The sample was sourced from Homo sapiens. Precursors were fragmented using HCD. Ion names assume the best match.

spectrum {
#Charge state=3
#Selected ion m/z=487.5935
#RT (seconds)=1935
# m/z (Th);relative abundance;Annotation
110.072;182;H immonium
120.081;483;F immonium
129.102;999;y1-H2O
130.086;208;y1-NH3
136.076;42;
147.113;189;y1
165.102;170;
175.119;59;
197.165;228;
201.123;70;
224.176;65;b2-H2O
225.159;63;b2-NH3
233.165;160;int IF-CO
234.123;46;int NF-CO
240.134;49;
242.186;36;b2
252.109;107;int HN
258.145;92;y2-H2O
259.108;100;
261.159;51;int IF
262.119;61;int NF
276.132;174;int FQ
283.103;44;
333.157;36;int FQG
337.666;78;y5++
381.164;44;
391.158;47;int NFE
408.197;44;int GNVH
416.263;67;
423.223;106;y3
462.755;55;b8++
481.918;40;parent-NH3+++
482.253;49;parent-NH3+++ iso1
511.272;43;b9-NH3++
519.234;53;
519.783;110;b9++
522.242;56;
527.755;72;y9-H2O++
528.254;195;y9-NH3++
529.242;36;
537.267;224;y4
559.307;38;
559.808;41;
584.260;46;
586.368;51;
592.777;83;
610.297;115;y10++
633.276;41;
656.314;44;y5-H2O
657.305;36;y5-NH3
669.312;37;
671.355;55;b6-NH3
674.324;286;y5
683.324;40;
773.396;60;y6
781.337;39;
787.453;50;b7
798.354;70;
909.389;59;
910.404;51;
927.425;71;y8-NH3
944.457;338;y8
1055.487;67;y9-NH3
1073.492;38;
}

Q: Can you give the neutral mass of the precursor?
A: 1459.759 Da. Working: subtract the proton mass 1.00728 from the m/z, then multiply by 3.

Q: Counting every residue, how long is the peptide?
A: The peptide is 12 residues long.

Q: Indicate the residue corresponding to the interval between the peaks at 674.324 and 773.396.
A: Taking the difference yields 99.072, in agreement with valine (V), residue mass 99.068.

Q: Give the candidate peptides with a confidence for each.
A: KIFQGNVHNFEK
Posterior probability: 0.99

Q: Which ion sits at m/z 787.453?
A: m/z 787.453, ion b7, the first 7 residues (KIFQGNV), charge 1+.

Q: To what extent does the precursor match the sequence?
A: A theoretical m/z of 487.5930 puts the error at +1.0 ppm.